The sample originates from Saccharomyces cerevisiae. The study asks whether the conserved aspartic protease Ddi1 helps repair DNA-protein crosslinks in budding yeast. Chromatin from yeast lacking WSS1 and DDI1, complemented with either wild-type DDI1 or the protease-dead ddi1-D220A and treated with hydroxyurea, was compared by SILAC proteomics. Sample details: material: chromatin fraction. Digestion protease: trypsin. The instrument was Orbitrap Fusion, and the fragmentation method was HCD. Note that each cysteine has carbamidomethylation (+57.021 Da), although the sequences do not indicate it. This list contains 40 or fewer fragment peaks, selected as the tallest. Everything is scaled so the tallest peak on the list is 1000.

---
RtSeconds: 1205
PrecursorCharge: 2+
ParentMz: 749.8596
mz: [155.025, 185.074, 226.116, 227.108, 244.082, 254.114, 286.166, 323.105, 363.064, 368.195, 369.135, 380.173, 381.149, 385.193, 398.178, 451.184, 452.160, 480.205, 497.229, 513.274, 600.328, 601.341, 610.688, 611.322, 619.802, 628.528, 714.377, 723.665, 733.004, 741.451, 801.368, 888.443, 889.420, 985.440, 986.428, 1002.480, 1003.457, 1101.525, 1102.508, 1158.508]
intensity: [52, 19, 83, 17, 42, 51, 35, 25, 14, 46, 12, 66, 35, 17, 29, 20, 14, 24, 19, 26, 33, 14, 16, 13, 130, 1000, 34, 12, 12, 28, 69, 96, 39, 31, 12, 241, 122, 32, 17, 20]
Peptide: ENPGVNSSNSGAVTR(+10)
Match confidence: 99%
Formula: C52[13C]6H97N17[15N]4O25
Precursor mass error: -0.0 ppm
Matched intensity: 31%
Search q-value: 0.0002
Protein: RuvB-like protein 1 (RVB1, Q03940)
Position in protein: 9-23
Taxon: Saccharomyces cerevisiae
Residues the ladder does not order: E1-G4, G11-V13, T14-R15
Peaks accounted for:
  286.17 y_2
  368.20 int. NPGV
  381.15 b_4-17
  398.18 b_4
  480.21 b_5-17
  497.23 b_5
  600.33 y_6
  601.34 y_6 13C
  619.80 y_13-17(2+)
  714.38 y_7
  888.44 y_9
  985.44 y_10-17
  986.43 b_10
  1002.48 y_10
  1101.53 y_11